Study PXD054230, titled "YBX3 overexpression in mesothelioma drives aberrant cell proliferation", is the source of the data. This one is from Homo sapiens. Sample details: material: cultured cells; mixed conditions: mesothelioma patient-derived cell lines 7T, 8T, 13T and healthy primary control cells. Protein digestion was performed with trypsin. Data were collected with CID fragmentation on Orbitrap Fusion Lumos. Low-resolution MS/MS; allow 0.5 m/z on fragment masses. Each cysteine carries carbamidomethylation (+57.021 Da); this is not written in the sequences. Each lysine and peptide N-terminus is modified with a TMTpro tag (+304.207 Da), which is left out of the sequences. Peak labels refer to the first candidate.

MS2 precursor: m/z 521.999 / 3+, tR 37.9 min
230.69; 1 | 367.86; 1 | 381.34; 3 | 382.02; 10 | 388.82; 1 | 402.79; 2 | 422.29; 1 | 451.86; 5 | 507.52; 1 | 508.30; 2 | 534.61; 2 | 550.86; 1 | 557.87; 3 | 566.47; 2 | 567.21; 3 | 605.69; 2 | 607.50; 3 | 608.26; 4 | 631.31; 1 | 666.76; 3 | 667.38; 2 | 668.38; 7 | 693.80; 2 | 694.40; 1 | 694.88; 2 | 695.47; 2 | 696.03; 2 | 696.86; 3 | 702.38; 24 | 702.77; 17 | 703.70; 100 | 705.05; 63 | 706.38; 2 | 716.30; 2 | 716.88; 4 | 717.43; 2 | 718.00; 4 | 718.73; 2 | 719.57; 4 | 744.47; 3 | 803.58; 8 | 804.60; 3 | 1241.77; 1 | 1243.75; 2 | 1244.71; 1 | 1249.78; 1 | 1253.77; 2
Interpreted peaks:
- 381.34: b(4)++
- 607.50: y(3)
- 744.47: b(4)-NH3
- 803.58: y(5)
- 804.60: y(5) isotope
Hits:
1) TQARPVGVK: probable
PTMs: only the fixed ones; Theoretical neutral mass: 1562.9754 Da; Matched intensity: 6%; Cleavages seen: 2 of 8; Taxon: Homo sapiens; Measured neutral mass: 1562.975 Da